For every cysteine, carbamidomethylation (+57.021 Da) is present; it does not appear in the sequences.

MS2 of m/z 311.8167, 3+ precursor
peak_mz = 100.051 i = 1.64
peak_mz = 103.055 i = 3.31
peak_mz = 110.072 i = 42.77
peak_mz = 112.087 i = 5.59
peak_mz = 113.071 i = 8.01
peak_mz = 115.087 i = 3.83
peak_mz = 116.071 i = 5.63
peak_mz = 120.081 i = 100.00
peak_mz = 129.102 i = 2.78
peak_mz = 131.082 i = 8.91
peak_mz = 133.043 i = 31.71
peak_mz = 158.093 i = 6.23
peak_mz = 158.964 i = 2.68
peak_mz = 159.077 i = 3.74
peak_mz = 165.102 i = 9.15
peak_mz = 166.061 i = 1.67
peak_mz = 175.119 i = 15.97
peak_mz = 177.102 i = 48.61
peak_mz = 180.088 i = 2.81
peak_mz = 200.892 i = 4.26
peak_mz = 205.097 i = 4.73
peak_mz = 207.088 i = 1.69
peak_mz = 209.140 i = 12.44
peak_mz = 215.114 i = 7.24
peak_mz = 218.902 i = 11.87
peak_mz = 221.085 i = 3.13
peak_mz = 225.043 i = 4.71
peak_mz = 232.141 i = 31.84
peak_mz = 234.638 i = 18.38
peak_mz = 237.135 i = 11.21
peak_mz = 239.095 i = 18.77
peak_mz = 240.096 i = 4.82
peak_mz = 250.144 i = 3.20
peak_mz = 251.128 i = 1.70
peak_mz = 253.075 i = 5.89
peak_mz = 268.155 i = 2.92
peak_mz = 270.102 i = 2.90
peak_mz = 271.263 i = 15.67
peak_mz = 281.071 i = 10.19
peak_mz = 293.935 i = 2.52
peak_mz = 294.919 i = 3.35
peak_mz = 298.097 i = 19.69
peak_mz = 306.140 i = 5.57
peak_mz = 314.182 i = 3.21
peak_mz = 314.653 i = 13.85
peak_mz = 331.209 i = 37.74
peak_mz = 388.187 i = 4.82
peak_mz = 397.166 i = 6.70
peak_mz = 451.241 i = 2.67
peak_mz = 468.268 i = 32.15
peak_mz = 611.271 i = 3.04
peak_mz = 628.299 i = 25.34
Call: TGFCHVGR
Certainty: 99%
Mods: only the fixed ones | Chemical formula: C39H60N14O11S | Calculated monoisotopic mass: 932.4287 Da | Share of listed intensity explained: 78% | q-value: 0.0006 | Measured neutral mass: 932.428 Da | Cleavage: one end was not made by the enzyme | Residues the ladder does not order: T1-G2
Annotated peaks:
peak_mz = 100.051 i = 1.64 annotation = ?
peak_mz = 103.055 i = 3.31 annotation = ?
peak_mz = 110.072 i = 42.77 annotation = H immonium
peak_mz = 112.087 i = 5.59 annotation = R-NH3 immonium
peak_mz = 113.071 i = 8.01 annotation = ?
peak_mz = 115.087 i = 3.83 annotation = ?
peak_mz = 116.071 i = 5.63 annotation = ?
peak_mz = 120.081 i = 100.00 annotation = F immonium
peak_mz = 129.102 i = 2.78 annotation = ?
peak_mz = 131.082 i = 8.91 annotation = a2
peak_mz = 133.043 i = 31.71 annotation = C(cam) immonium
peak_mz = 158.093 i = 6.23 annotation = y1-NH3
peak_mz = 158.964 i = 2.68 annotation = ?
peak_mz = 159.077 i = 3.74 annotation = b2
peak_mz = 165.102 i = 9.15 annotation = ?
peak_mz = 166.061 i = 1.67 annotation = ?
peak_mz = 175.119 i = 15.97 annotation = y1
peak_mz = 177.102 i = 48.61 annotation = int. GF-CO
peak_mz = 180.088 i = 2.81 annotation = ?
peak_mz = 200.892 i = 4.26 annotation = ?
peak_mz = 205.097 i = 4.73 annotation = int. GF
peak_mz = 207.088 i = 1.69 annotation = ?
peak_mz = 209.140 i = 12.44 annotation = int. HV-CO
peak_mz = 215.114 i = 7.24 annotation = y2-NH3
peak_mz = 218.902 i = 11.87 annotation = ?
peak_mz = 221.085 i = 3.13 annotation = ?
peak_mz = 225.043 i = 4.71 annotation = ?
peak_mz = 232.141 i = 31.84 annotation = y2
peak_mz = 234.638 i = 18.38 annotation = y4++
peak_mz = 237.135 i = 11.21 annotation = int. HV
peak_mz = 239.095 i = 18.77 annotation = ?
peak_mz = 240.096 i = 4.82 annotation = ?
peak_mz = 250.144 i = 3.20 annotation = ?
peak_mz = 251.128 i = 1.70 annotation = ?
peak_mz = 253.075 i = 5.89 annotation = ?
peak_mz = 268.155 i = 2.92 annotation = ?
peak_mz = 270.102 i = 2.90 annotation = int. CH-CO
peak_mz = 271.263 i = 15.67 annotation = ?
peak_mz = 281.071 i = 10.19 annotation = ?
peak_mz = 293.935 i = 2.52 annotation = ?
peak_mz = 294.919 i = 3.35 annotation = ?
peak_mz = 298.097 i = 19.69 annotation = int. CH
peak_mz = 306.140 i = 5.57 annotation = ?
peak_mz = 314.182 i = 3.21 annotation = y3-NH3
peak_mz = 314.653 i = 13.85 annotation = y5++
peak_mz = 331.209 i = 37.74 annotation = y3
peak_mz = 388.187 i = 4.82 annotation = y6++
peak_mz = 397.166 i = 6.70 annotation = int. CHV
peak_mz = 451.241 i = 2.67 annotation = y4-NH3
peak_mz = 468.268 i = 32.15 annotation = y4
peak_mz = 611.271 i = 3.04 annotation = y5-NH3
peak_mz = 628.299 i = 25.34 annotation = y5

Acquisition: The material is from Rattus norvegicus. Protein digestion was performed with trypsin.